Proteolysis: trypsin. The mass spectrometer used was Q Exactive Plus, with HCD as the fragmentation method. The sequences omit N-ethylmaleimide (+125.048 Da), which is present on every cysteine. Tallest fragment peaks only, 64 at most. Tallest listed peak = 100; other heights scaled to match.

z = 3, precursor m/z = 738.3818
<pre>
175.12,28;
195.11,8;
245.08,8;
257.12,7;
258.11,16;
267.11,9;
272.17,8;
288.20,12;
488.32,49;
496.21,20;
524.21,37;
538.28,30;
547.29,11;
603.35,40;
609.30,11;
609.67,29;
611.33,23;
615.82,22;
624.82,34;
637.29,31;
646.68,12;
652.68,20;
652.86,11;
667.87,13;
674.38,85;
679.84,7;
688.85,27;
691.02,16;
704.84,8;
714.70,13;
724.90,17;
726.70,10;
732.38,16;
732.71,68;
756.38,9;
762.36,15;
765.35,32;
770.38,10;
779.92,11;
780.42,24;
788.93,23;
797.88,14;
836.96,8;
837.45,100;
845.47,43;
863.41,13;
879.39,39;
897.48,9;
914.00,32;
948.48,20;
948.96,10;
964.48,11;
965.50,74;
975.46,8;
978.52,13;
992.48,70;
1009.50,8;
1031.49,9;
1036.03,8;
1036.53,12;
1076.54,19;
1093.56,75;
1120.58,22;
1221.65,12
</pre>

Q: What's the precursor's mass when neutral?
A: By the relation M = (m/z − 1.00728) × 3, M is 2212.124 Da.

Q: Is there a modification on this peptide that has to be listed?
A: Nope.

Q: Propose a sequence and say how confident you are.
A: AADEHLQNLKQQYADTVLR (prob. 99%)

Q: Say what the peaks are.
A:
175.12 y1
245.08 int DE
257.12 int QQ
258.11 b3
267.11 int EH
288.20 y2
488.32 y4
496.21 a5
524.21 b5
538.28 y9-H2O++
547.29 y9++
603.35 y5
609.30 a6
611.33 y10++
615.82 b11-H2O++
624.82 b11++
637.29 b6
652.68 y16+++
667.87 y11++
674.38 y6
679.84 b12-H2O++
688.85 b12++
691.02 y17+++
714.70 y18+++
724.90 y12++
732.38 prec-H2O+++
732.71 prec-NH3+++
765.35 b7
770.38 b13++
779.92 y13-H2O++
780.42 y13-NH3++
788.93 y13++
836.96 y14-NH3++
837.45 y7
845.47 y14++
863.41 b15++
879.39 b8
914.00 y15++
948.48 y8-NH3
964.48 a9
965.50 y8
975.46 b9-NH3
978.52 y16++
992.48 b9
1036.03 y17++
1036.53 y17++ M+1
1076.54 y9-NH3
1093.56 y9
1120.58 b10
1221.65 y10